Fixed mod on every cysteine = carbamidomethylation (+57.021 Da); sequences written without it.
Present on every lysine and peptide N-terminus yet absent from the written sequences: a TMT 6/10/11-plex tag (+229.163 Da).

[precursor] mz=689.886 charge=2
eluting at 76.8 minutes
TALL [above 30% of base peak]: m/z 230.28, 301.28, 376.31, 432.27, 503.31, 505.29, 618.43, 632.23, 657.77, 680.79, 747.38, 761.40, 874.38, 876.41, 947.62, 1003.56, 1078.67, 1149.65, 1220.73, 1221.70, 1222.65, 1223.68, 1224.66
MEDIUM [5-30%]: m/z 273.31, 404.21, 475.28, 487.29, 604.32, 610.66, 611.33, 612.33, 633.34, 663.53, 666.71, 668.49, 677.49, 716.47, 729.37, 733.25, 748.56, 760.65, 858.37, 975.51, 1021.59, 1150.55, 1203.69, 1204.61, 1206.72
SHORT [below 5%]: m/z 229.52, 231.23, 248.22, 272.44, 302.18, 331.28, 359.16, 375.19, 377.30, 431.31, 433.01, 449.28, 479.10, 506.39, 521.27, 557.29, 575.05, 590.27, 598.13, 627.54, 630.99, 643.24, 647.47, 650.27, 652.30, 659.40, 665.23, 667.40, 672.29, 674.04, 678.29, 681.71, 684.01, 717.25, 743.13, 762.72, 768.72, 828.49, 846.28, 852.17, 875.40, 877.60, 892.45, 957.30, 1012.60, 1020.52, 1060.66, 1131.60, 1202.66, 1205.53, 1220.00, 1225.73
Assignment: AMAEELEK, 0.99
Share of listed intensity explained: 61%
Bonds covered: 7 of 7
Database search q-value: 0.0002
Measured neutral mass: 1377.757 Da
Order taken from the database: none
Annotated peaks:
y1	376.31
y2	505.29
y3	618.43
y4	747.38
y5	876.41
y6	947.62
y7	1078.67
b1	301.28
b2	432.27
b3	503.31
b4	632.23
b5	761.40
b6	874.38
b7	1003.56
y2-H2O	487.29
y4-H2O	729.37
y5-H2O	858.37
y7-H2O	1060.66
a1	273.31
a2	404.21
a3	475.28
a4	604.32
prec-H2O++	680.79
y1 isotope	377.30
y2 isotope	506.39
b4 isotope	633.34
y4 isotope	748.56
b6 isotope	875.40
y5 isotope	877.60

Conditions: Source species: Paratrimastix pyriformis. Experimental condition: material: cells; tmt channels: differential centrifugation subcellular fractions (LOPIT). Proteolytic enzyme: trypsin. Peptides were fragmented with CID and the spectra were recorded on Orbitrap Fusion. Expect fragment mass errors of up to 0.5 m/z.